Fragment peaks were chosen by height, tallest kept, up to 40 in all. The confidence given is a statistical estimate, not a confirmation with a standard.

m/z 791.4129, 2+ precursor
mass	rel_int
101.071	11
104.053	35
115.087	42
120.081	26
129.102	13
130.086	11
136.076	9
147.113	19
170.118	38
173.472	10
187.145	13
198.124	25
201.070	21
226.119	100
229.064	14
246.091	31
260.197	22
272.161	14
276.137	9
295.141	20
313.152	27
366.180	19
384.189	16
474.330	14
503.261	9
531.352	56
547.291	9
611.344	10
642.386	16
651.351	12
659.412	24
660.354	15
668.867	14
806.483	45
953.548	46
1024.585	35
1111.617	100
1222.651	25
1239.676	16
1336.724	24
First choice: MNPQSAFFQGK(hib)LK - 90%
Modifications: hydroxyisobutyrylation on K11
Chemical formula: C72H112N18O20S
Monoisotopic mass: 1580.8021 Da
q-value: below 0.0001
Order taken from the database: M1-N2
Fragment annotation:
101.071 → immonium Q
104.053 → immonium M
120.081 → immonium F
129.102 → y1-H2O
130.086 → y1-NH3
147.113 → y1
198.124 → internal PQ-CO
226.119 → internal PQ
229.064 → b2-NH3
246.091 → b2
260.197 → y2
272.161 → internal GK(hib)
276.137 → internal FQ
295.141 → internal PQS-H2O
313.152 → internal PQS
366.180 → internal AFF
384.189 → internal PQSA
474.330 → y3
531.352 → y4
547.291 → internal FQGK(hib)
642.386 → y5-NH3
659.412 → y5
660.354 → y11-NH3++
668.867 → y11++
806.483 → y6
953.548 → y7
1024.585 → y8
1111.617 → y9
1222.651 → y10-NH3
1239.676 → y10
1336.724 → y11

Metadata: The sample was taken from Mus musculus. Proteins were proteolysed with trypsin. MS/MS on Q Exactive Plus, fragmentation by HCD.